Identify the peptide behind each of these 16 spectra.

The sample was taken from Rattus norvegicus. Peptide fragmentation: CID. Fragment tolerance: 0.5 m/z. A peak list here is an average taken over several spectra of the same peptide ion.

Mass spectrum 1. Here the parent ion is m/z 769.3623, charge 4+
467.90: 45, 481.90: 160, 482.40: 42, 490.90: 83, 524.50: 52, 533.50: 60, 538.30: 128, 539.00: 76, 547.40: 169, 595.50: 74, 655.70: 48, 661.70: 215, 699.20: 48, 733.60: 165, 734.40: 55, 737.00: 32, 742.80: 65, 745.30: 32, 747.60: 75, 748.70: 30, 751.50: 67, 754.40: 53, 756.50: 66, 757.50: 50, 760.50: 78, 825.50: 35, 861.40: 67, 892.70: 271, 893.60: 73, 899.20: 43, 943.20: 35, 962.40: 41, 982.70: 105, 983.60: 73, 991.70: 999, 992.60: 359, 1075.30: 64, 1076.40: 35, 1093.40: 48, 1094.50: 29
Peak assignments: 481.90 -> b9-18^2; 490.90 -> b9^2; 538.30 -> b10-18^2; 547.40 -> y4 or b10^2; 661.70 -> y17^3; 892.70 -> y15^2; 943.20 -> y16^2; 962.40 -> b9-18; 982.70 -> y26^3 or y17-18^2; 991.70 -> y17^2; 1093.40 -> b10; 1094.50 -> b10 isotope
Candidates, best first:
* EGGHIAYDHLPTPSSPHESEKEEC[Carbamidomethyl]VRI, probability 90%

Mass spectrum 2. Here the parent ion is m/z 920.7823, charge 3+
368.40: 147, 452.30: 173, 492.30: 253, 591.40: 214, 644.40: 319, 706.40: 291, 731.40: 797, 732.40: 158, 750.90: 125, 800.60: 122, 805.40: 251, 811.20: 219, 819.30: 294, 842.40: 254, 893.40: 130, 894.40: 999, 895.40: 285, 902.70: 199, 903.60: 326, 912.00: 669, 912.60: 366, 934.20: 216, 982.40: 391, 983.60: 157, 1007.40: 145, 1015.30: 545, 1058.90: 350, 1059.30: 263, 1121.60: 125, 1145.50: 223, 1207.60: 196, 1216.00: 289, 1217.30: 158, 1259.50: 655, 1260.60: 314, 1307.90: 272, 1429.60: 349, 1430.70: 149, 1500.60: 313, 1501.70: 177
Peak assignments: 452.30 -> b8^2; 644.40 -> y6; 731.40 -> y7; 732.40 -> y7 isotope; 894.40 -> y8; 895.40 -> y8 isotope; 903.60 -> b8; 934.20 -> b16^2; 1007.40 -> y9; 1015.30 -> b17^2; 1058.90 -> b18^2; 1121.60 -> y10; 1216.00 -> y21^2; 1307.90 -> b23^2 or y23-17^2
Candidates, best first:
* ESIPLEFSEDCLYLNIYSPADLTK, probability 90%

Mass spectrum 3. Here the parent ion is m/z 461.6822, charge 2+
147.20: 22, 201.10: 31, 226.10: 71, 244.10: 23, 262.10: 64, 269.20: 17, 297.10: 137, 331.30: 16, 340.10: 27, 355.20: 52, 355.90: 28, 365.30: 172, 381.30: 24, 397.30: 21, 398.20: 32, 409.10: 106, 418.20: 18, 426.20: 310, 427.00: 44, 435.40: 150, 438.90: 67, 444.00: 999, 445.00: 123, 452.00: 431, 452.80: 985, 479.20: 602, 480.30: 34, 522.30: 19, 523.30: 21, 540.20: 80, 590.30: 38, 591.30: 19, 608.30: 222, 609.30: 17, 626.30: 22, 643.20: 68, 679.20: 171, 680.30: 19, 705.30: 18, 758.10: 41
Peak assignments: 147.20 -> y1; 226.10 -> b2-18; 262.10 -> y2; 297.10 -> b3-18; 340.10 -> y6^2; 365.30 -> y3; 397.30 -> y7^2; 426.20 -> b4-18; 444.00 -> b4; 445.00 -> b4 isotope; 452.80 -> parent-18^2; 479.20 -> y4; 480.30 -> y4 isotope; 540.20 -> b5-18; 590.30 -> y5-18; 608.30 -> y5; 609.30 -> y5 isotope; 643.20 -> b6-18; 679.20 -> y6; 680.30 -> y6 isotope; 758.10 -> b7-18
Candidates, best first:
* ENAENCDK, probability 99%

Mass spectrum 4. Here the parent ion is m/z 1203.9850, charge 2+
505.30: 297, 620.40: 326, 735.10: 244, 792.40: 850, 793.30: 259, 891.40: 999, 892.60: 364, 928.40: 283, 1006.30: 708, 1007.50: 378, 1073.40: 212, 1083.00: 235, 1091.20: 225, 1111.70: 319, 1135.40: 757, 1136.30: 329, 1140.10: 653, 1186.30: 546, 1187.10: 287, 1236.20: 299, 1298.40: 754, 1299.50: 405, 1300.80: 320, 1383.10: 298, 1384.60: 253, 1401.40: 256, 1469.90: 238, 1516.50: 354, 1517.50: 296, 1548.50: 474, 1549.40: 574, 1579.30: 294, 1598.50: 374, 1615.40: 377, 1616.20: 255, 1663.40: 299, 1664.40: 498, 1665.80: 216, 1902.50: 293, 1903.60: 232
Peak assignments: 505.30 -> y4; 620.40 -> y5; 735.10 -> y6; 792.40 -> y7; 793.30 -> y7 isotope; 891.40 -> y8; 892.60 -> y8 isotope; 928.40 -> b13-18; 1006.30 -> y9; 1083.00 -> y21^2; 1091.20 -> b14-18; 1111.70 -> y22^2; 1135.40 -> y10; 1136.30 -> y10 isotope; 1140.10 -> y23^2; 1298.40 -> y11; 1299.50 -> y11 isotope; 1401.40 -> b16; 1516.50 -> b17; 1517.50 -> b17 isotope; 1548.50 -> y13; 1615.40 -> b18; 1663.40 -> y14; 1902.50 -> b21; 1903.60 -> b21 isotope
Candidates, best first:
* GAGGGAGGGSDDSYYEDVGDDC[Carbamidomethyl]VVK, probability 99%

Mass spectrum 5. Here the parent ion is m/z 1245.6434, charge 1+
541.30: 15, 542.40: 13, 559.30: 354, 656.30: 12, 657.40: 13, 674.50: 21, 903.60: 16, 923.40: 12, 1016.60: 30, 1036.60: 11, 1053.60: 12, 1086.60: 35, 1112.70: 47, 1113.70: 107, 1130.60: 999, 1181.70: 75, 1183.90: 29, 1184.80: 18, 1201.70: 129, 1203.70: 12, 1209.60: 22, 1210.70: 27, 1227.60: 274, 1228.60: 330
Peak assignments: 559.30 -> y5; 674.50 -> y6; 1016.60 -> y9; 1113.70 -> y10-17; 1130.60 -> y10; 1227.60 -> parent-18; 1228.60 -> parent-17
Candidates, best first:
* DNLTQDLGTLR, probability 99%

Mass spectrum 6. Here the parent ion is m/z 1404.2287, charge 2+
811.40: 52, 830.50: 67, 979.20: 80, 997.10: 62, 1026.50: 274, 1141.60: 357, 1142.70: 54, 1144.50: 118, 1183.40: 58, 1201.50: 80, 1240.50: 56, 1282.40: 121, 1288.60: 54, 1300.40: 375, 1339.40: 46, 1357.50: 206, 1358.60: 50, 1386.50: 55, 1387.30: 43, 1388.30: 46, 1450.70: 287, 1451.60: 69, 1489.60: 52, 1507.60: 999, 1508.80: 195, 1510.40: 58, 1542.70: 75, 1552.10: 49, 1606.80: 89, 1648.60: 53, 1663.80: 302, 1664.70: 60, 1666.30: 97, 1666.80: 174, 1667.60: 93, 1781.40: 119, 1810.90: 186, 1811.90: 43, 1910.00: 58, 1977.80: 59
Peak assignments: 830.50 -> y8; 979.20 -> b8-18; 997.10 -> b8; 1026.50 -> y10; 1141.60 -> y11; 1142.70 -> y11 isotope; 1144.50 -> b9; 1183.40 -> b10-18; 1201.50 -> b10; 1240.50 -> y12; 1282.40 -> b11-18 or y24^2; 1300.40 -> b11; 1357.50 -> b12; 1358.60 -> b12 isotope; 1450.70 -> y14; 1451.60 -> y14 isotope; 1489.60 -> y15-18; 1507.60 -> y15; 1606.80 -> y16; 1648.60 -> b15-18; 1663.80 -> y17; 1664.70 -> y17 isotope; 1666.80 -> b15; 1810.90 -> y18; 1811.90 -> y18 isotope; 1910.00 -> y19; 1977.80 -> b18
Candidates, best first:
* EDYLDVYVFGVGPLVDPVNINALASK, probability 90%

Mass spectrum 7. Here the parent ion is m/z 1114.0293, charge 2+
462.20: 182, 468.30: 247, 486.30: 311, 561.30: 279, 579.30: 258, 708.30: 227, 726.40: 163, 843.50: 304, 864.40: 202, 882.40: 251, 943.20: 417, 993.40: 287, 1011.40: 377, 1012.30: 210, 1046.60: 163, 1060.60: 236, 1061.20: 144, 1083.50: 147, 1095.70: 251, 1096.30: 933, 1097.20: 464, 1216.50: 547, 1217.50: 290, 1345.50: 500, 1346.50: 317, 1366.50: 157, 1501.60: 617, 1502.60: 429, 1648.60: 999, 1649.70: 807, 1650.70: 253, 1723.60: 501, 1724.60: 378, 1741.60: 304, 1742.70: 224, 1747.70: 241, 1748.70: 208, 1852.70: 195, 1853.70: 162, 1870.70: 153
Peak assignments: 462.20 -> b4-18; 468.30 -> y4-18; 486.30 -> y4; 561.30 -> b5-18; 579.30 -> b5; 708.30 -> b6-18; 726.40 -> b6; 843.50 -> y7; 864.40 -> b8-18; 882.40 -> b8; 943.20 -> y17^2; 993.40 -> b9-18; 1011.40 -> b9; 1012.30 -> b9 isotope; 1216.50 -> y11; 1217.50 -> y11 isotope; 1345.50 -> y12; 1346.50 -> y12 isotope; 1366.50 -> b13-18; 1501.60 -> y14; 1502.60 -> y14 isotope; 1648.60 -> y15; 1649.70 -> y15 isotope; 1723.60 -> b16-18; 1724.60 -> b16-18 isotope; 1741.60 -> b16; 1742.70 -> b16 isotope; 1747.70 -> y16; 1748.70 -> y16 isotope; 1852.70 -> b17-18; 1870.70 -> b17
Candidates, best first:
* ENVHVFGVEGNSDELDEPIK, probability 90%

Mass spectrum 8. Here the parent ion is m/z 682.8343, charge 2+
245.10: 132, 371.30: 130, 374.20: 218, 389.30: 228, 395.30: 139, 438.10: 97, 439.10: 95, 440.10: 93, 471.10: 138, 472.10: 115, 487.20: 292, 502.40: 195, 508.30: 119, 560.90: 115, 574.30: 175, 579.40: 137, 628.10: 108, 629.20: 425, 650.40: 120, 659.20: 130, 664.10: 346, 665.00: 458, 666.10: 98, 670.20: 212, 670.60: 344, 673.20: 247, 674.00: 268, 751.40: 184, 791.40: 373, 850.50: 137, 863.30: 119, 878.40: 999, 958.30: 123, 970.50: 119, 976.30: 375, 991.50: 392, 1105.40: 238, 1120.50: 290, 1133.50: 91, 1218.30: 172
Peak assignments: 245.10 -> b2; 374.20 -> b3; 389.30 -> y3; 487.20 -> b4; 502.40 -> y4; 560.90 -> y10^2; 574.30 -> b5; 659.20 -> b6-18; 674.00 -> parent-18^2; 791.40 -> y7; 863.30 -> b8; 878.40 -> y8; 958.30 -> b9-18; 976.30 -> b9; 991.50 -> y9; 1105.40 -> b10; 1120.50 -> y10; 1218.30 -> b11
Candidates, best first:
* DEELSCSVLELK, probability 99%

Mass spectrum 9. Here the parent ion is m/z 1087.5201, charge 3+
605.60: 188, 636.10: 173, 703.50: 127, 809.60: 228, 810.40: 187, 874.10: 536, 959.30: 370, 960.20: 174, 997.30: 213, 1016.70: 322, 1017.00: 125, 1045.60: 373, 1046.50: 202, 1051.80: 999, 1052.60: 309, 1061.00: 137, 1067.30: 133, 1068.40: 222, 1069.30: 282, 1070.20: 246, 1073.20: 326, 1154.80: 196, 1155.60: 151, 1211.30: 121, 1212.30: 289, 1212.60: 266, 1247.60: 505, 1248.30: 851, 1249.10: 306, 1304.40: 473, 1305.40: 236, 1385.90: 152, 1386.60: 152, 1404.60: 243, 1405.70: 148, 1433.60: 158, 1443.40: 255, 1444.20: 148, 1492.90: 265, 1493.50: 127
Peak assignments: 809.60 -> y14^2; 874.10 -> y15^2; 959.30 -> y17^2; 1016.70 -> y18^2; 1045.60 -> y9; 1046.50 -> y9 isotope; 1073.20 -> y19^2; 1154.80 -> y20^2; 1212.30 -> y21^2; 1247.60 -> y22^2; 1304.40 -> y23^2; 1385.90 -> y24^2; 1404.60 -> y12; 1443.40 -> y25^2; 1492.90 -> y26^2
Candidates, best first:
* EM[Oxidation]VDYIADYLDGIEGRPVYPDVEPGYLR, probability 99%

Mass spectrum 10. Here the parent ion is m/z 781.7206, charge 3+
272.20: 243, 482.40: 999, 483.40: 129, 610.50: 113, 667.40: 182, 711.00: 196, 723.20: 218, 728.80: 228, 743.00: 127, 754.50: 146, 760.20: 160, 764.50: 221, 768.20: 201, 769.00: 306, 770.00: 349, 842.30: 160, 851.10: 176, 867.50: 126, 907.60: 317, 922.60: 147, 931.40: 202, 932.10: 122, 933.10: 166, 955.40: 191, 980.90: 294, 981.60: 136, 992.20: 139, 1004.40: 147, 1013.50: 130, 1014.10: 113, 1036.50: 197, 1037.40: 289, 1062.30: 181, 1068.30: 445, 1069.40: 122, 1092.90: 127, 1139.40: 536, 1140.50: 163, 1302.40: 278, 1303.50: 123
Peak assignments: 272.20 -> y2; 482.40 -> y4; 483.40 -> y4 isotope; 610.50 -> y5; 667.40 -> y6; 842.30 -> b8; 867.50 -> b16^2; 922.60 -> b17-18^2; 931.40 -> b17^2; 955.40 -> b9; 1013.50 -> y18^2; 1036.50 -> b19^2; 1068.30 -> b10; 1069.40 -> b10 isotope; 1139.40 -> b11; 1140.50 -> b11 isotope; 1302.40 -> b12; 1303.50 -> b12 isotope
Candidates, best first:
* AMDPQAEVLLAYEMNGQPLPR, probability 99%

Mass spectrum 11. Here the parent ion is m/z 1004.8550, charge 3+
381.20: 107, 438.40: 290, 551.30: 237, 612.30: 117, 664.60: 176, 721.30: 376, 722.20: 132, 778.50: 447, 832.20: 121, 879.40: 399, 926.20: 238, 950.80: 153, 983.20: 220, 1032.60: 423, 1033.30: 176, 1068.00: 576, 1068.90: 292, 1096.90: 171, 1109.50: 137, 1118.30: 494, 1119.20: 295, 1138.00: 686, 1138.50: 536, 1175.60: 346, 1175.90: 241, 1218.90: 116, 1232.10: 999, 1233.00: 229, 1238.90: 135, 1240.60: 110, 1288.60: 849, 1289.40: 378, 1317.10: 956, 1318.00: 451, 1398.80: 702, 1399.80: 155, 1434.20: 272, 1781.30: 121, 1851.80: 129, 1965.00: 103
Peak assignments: 381.20 -> y3; 438.40 -> y4; 551.30 -> y5; 664.60 -> y6; 721.30 -> y7; 722.20 -> y7 isotope; 778.50 -> y8; 879.40 -> y9; 926.20 -> b17^2; 950.80 -> y10; 1068.00 -> b20^2; 1096.90 -> y21^2; 1109.50 -> b21-18^2 or b21-17^2; 1118.30 -> b21^2; 1232.10 -> b24^2; 1288.60 -> b25^2; 1317.10 -> b26^2; 1434.20 -> b28^2
Candidates, best first:
* [Acetyl]-DSGPLVPLHYYGFGYAALVATGGIIGYAK, probability 90%

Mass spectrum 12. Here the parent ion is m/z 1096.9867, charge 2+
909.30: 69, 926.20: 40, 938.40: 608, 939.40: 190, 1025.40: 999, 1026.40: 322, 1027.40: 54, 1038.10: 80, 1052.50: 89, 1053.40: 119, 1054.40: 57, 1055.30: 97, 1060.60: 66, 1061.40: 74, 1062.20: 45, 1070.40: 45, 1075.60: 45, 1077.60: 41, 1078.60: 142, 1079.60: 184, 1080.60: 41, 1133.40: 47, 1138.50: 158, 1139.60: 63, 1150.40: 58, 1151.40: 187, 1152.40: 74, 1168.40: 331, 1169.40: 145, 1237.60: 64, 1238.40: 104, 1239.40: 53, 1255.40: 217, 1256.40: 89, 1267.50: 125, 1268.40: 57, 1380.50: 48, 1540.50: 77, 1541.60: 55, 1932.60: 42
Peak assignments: 926.20 -> b7; 938.40 -> y10; 939.40 -> y10 isotope; 1025.40 -> y11; 1026.40 -> y11 isotope; 1038.10 -> b8-17; 1055.30 -> b8; 1138.50 -> y12; 1139.60 -> y12 isotope; 1150.40 -> b9-18; 1151.40 -> b9-17; 1152.40 -> b9-17 isotope; 1168.40 -> b9; 1169.40 -> b9 isotope; 1237.60 -> b10-18; 1238.40 -> b10-17; 1239.40 -> b10-17 isotope; 1255.40 -> b10; 1256.40 -> b10 isotope; 1267.50 -> y13; 1268.40 -> y13 isotope; 1380.50 -> y14; 1540.50 -> y15; 1541.60 -> y15 isotope; 1932.60 -> b17
Candidates, best first:
* DFLNYC[Carbamidomethyl]LEISPSSGSMMGGK, probability 90%

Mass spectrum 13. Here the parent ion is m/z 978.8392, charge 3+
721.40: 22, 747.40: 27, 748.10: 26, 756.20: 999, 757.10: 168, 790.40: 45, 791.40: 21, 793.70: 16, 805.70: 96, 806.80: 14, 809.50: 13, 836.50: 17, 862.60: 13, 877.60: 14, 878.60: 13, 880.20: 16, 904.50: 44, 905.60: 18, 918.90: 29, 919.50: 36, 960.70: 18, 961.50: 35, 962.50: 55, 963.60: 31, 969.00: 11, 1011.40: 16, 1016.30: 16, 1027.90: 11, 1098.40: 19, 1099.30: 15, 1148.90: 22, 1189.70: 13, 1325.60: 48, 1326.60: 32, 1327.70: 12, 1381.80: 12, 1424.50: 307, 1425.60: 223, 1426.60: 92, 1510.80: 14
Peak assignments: 756.20 -> y13^2; 790.40 -> y6; 805.70 -> y14^2; 904.50 -> y7; 905.60 -> y7 isotope; 918.90 -> y16^2; 962.50 -> y17^2; 1148.90 -> y21^2; 1325.60 -> b13; 1326.60 -> b13 isotope; 1424.50 -> b14; 1425.60 -> b14 isotope
Candidates, best first:
* E[Glu->pyro-Glu]AIETIVAAMSNLVPPVELANPENQFR, probability 90%

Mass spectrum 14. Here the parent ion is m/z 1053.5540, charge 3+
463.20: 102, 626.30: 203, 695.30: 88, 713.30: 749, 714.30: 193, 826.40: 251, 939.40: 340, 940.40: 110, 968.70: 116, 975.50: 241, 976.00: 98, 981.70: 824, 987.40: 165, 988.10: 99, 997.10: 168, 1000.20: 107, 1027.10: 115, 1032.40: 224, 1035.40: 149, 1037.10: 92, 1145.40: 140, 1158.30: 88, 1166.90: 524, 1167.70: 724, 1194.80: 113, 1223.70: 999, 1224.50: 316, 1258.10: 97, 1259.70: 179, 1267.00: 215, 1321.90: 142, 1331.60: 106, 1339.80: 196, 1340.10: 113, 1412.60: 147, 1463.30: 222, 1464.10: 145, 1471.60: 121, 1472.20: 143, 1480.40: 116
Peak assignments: 463.20 -> y4; 626.30 -> y5; 695.30 -> b7; 713.30 -> y6; 714.30 -> y6 isotope; 826.40 -> y7 or b8; 939.40 -> b9 or y8; 968.70 -> b19^2; 988.10 -> b20-18^2; 997.10 -> b20^2; 1158.30 -> b23-18^2 or y22-18^2; 1166.90 -> b23^2 or y22^2; 1223.70 -> y11 or b24^2; 1258.10 -> b25-18^2; 1321.90 -> y25-18^2; 1339.80 -> b26-18^2; 1412.60 -> b27^2; 1463.30 -> b28^2; 1480.40 -> y28^2
Candidates, best first:
* AQPSDPVMLPTMIGLLAEAGVQLLSYQTSK, probability 90%

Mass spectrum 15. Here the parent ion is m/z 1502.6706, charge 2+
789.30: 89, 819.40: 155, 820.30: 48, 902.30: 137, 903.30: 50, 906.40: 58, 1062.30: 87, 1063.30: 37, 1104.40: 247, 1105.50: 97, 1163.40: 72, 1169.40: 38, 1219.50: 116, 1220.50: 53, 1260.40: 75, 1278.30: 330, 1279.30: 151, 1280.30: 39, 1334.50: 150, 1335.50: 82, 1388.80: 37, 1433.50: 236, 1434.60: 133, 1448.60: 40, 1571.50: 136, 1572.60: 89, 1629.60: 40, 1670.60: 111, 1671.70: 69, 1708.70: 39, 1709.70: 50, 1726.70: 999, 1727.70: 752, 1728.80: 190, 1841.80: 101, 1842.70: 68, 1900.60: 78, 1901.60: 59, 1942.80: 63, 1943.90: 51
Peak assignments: 789.30 -> b6; 819.40 -> y7; 820.30 -> y7 isotope; 902.30 -> b7; 903.30 -> b7 isotope; 906.40 -> y8; 1062.30 -> b8; 1063.30 -> b8 isotope; 1104.40 -> y10; 1105.50 -> y10 isotope; 1163.40 -> b9; 1219.50 -> y11; 1220.50 -> y11 isotope; 1260.40 -> b10-18; 1278.30 -> b10; 1279.30 -> b10 isotope; 1334.50 -> y12; 1335.50 -> y12 isotope; 1433.50 -> y13; 1434.60 -> y13 isotope; 1571.50 -> b13; 1572.60 -> b13 isotope; 1629.60 -> y15; 1670.60 -> b14; 1671.70 -> b14 isotope; 1708.70 -> y16-18; 1709.70 -> y16-17; 1726.70 -> y16; 1727.70 -> y16 isotope; 1841.80 -> y17; 1842.70 -> y17 isotope; 1900.60 -> b16; 1901.60 -> b16 isotope; 1942.80 -> y18; 1943.90 -> y18 isotope
Candidates, best first:
* DLC[Carbamidomethyl]WDVLC[Carbamidomethyl]TDPPVVDDPTSPEFNANK, probability 99%

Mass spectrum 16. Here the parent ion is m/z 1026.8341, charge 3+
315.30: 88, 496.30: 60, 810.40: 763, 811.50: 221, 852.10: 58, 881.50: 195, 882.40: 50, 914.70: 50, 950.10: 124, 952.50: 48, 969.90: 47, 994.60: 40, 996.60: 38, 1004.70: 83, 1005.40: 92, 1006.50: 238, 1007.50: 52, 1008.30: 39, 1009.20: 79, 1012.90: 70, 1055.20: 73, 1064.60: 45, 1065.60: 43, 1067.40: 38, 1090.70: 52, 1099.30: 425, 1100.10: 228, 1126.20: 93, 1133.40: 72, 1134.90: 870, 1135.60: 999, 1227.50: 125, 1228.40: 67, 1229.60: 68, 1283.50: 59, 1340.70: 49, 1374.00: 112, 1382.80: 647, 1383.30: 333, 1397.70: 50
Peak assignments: 315.30 -> y3; 810.40 -> y8; 811.50 -> y8 isotope; 881.50 -> y9; 882.40 -> y9 isotope; 914.70 -> b18^2; 950.10 -> b19^2; 952.50 -> y10; 1006.50 -> b20^2; 1055.20 -> b21-18^2; 1067.40 -> y11; 1090.70 -> b22-18^2; 1099.30 -> b22^2; 1126.20 -> b23-18^2; 1133.40 -> b10; 1134.90 -> b23^2; 1227.50 -> b25^2; 1382.80 -> b28^2
Candidates, best first:
* C[Pyro-carbamidomethyl]FYLGHSSPTPGVEALGAALDAAPSDPVPAK, probability 90%